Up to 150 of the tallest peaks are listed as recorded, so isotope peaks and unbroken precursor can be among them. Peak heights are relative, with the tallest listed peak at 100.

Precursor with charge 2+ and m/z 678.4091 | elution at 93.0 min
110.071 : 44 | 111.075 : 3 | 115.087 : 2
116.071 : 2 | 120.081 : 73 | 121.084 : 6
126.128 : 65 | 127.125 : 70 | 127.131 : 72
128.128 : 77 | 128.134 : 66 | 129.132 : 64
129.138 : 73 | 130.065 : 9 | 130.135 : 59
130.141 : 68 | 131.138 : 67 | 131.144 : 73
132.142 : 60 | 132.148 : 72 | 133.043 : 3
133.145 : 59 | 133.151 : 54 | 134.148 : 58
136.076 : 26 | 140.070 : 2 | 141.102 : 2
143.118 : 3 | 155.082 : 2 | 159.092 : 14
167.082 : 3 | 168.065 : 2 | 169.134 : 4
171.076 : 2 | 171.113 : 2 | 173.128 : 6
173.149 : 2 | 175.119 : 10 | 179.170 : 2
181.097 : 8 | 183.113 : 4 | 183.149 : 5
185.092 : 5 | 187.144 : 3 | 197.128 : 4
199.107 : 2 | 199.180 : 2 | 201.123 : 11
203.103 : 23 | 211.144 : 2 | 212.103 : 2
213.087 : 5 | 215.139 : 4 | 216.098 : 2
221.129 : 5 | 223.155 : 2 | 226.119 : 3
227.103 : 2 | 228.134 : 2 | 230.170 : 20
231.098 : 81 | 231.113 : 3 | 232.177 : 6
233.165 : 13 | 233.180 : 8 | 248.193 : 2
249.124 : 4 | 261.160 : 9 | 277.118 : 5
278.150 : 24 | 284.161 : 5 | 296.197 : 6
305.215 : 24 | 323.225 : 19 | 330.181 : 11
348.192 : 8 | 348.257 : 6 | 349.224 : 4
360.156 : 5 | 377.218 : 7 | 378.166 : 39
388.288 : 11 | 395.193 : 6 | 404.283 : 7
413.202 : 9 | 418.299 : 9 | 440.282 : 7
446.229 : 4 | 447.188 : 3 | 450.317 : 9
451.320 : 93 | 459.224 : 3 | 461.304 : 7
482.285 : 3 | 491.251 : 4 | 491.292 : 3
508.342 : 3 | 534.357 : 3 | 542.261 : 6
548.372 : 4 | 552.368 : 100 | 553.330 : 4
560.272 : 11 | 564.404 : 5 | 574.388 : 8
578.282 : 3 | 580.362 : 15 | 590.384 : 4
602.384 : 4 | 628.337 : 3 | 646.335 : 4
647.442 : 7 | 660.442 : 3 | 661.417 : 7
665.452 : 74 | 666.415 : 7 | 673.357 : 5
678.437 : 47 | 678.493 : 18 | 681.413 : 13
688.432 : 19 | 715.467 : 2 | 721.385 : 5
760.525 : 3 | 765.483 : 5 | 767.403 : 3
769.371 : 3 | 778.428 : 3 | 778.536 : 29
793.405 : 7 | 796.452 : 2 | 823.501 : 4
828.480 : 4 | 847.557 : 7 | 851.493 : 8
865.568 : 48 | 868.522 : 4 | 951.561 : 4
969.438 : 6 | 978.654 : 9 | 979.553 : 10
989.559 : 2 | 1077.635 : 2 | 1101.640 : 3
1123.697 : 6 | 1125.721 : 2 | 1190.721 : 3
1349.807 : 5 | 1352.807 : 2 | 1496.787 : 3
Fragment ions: 451.320 y1, 552.368 y2, 665.452 y3, 778.536 y4, 865.568 y5, 978.654 y6, 1125.721 y7, 231.098 b2, 378.166 b3, 491.251 b4, 578.282 b5, 534.357 y2-H2O, 647.442 y3-H2O, 760.525 y4-H2O, 847.557 y5-H2O, 213.087 b2-H2O, 360.156 b3-H2O, 560.272 b5-H2O, 673.357 b6-H2O, 203.103 a2, 173.128 internal-LS-CO, 183.113 internal-LS-H2O, 187.144 internal-LT-CO, 197.128 internal-LT-H2O, 201.123 internal-LS, 215.139 internal-LT, 233.165 internal-FL-CO, 249.124 internal-EF-CO, 261.160 internal-FL, 277.118 internal-EF, 330.181 internal-FLS-H2O, 348.192 internal-FLS, 120.081 imm(F), 305.215 whole tag, 126.128 tag reporter, 127.125 tag reporter, 127.131 tag reporter, 128.128 tag reporter, 128.134 tag reporter, 129.132 tag reporter, 129.138 tag reporter, 130.135 tag reporter, 130.141 tag reporter, 131.138 tag reporter, 131.144 tag reporter, 132.142 tag reporter, 132.148 tag reporter, 133.145 tag reporter, 133.151 tag reporter, 134.148 tag reporter, 121.084 imm(F) isotope
Rank 1: TEFLSLLTK(tmtpro)
Estimated probability: 0.99
Lower-ranked matches: n/a
Chemical formula: C57[13C]7H107N11[15N]2O18
Precursor error: +0.3 ppm
Intensity explained: 74%
Species: Rattus norvegicus
Observed mass: 1354.804 Da

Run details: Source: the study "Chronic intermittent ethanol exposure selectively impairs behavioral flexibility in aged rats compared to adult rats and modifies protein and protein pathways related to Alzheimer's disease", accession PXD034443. The sample was taken from Rattus norvegicus. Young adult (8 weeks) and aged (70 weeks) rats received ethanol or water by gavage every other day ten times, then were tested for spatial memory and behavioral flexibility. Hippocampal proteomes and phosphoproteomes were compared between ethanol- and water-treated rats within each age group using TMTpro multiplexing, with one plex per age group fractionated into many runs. Experimental condition: material: hippocampus; time: young adult (8 weeks old at start); tmt mix: ethanol gavage and water gavage rats; fraction: 9. Protease used: trypsin. The experiment used Q Exactive HF as its mass spectrometer.